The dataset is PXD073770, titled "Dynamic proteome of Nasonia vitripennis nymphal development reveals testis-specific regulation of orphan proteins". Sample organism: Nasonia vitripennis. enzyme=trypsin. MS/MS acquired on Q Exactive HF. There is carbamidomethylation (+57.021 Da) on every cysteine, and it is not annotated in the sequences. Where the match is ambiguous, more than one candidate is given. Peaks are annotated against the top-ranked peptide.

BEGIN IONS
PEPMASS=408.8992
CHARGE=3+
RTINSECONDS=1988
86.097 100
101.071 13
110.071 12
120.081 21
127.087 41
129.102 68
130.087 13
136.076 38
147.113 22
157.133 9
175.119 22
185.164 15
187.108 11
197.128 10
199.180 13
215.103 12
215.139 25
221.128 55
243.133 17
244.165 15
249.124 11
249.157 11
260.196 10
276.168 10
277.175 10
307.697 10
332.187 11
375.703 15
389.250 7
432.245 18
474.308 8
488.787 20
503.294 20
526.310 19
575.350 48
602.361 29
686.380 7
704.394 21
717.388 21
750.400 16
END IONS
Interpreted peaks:
y(1): 175.119
y(2): 276.168
y(3): 389.250
y(4): 526.310
y(5)++: 332.187
y(6): 750.400
y(6)++: 375.703
y(7)++: 432.245
y(8)++: 488.787
b(2): 249.124
a(2): 221.128
imm(L/I): 86.097
imm(H): 110.071
imm(F): 120.081
Proposed sequence: TFLLSHHLTR
Assignment confidence: high, 99%
Close rivals: n/a
PTMs: none; Error: -1.4 ppm; Cleavages seen: 8 of 9; Observed mass: 1223.676 Da; Residues the ladder does not order: T1-F2